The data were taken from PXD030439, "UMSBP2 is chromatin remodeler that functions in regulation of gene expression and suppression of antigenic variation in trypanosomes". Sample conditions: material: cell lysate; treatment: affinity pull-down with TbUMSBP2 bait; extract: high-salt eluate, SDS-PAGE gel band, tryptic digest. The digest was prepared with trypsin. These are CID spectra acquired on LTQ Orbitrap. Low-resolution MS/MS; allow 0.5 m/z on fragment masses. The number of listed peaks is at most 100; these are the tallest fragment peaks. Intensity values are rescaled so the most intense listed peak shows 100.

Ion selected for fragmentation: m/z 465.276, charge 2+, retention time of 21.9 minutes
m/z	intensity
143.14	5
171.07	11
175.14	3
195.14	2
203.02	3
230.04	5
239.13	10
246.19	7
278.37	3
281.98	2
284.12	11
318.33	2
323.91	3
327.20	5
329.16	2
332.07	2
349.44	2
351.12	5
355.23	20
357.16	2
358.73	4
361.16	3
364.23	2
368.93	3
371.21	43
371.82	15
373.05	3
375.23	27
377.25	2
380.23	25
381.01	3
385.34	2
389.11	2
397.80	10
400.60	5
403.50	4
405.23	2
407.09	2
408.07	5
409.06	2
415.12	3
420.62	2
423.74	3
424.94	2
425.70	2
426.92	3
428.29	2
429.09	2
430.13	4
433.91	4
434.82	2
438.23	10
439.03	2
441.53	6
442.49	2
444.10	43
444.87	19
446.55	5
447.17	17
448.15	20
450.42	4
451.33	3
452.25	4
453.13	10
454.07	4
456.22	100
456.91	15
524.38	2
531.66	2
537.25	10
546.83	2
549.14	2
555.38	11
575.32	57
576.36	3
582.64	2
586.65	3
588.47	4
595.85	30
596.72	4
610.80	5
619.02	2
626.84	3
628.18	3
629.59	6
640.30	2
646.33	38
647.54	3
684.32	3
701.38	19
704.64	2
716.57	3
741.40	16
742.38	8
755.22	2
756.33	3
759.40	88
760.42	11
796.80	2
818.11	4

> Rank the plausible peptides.
AVLATVEAR, probability 0.99

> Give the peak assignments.
a2 = 143.14 | b2 = 171.07 | y1 = 175.14 | y2 = 246.19 | b3 = 284.12 | b4 = 355.23 | y7-H2O 2+ = 371.21 | y3 = 375.23 | y7 2+ = 380.23 | b5-H2O = 438.23 | b5-H2O 13C = 439.03 | b6-H2O = 537.25 | b6 = 555.38 | y5 = 575.32 | y5 13C = 576.36 | y6 = 646.33 | b7 = 684.32 | y7-H2O = 741.40 | y7 = 759.40 | y7 13C = 760.42

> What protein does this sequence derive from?
Threonine synthase, putative (Tb07.26A24.1130, Q57X55), residues 635 to 643.

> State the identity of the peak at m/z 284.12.
That's b3 at m/z 284.12, in other words the first 3 residues (AVL), charge 1+.

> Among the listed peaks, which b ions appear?
b2, b3, b4, b6 and b7.